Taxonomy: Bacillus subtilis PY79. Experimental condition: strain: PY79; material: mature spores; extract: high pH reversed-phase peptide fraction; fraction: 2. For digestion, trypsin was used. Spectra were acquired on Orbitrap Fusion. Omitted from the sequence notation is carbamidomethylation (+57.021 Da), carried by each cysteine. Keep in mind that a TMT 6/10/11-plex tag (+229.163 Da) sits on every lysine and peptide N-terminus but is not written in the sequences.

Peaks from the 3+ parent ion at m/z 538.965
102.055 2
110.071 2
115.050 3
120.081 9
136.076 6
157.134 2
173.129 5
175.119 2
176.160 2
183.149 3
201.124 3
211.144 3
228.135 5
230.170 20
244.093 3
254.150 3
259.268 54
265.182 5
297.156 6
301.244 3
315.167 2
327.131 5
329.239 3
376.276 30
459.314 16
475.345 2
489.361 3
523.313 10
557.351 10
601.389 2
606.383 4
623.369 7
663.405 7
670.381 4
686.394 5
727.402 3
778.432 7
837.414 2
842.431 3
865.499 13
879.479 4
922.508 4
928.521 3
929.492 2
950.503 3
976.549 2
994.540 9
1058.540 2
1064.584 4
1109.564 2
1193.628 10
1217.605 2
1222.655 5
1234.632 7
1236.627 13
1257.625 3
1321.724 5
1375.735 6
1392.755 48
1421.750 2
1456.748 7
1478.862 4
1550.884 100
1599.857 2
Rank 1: VIDEIEAAM(ox)K with a sodium ion in place of a proton (+21.982 Da) (unlocalised)
Probability correct: 0.40
Precursor neutral mass: 1613.873 Da
Assignments: y1 376.276; tag ion 230.170; y2-CH4SO 459.314; y6-CH4SO 865.499; b3 557.351; y2 523.313; y7-CH4SO 994.540; y9-CH4SO 1222.655; b4 686.394; a6 922.508; a1 301.244; b1 329.239; b6 950.503; immonium E 102.055; y6 929.492; y8-CH4SO 1109.564; y7 1058.540; y4-CH4SO 601.389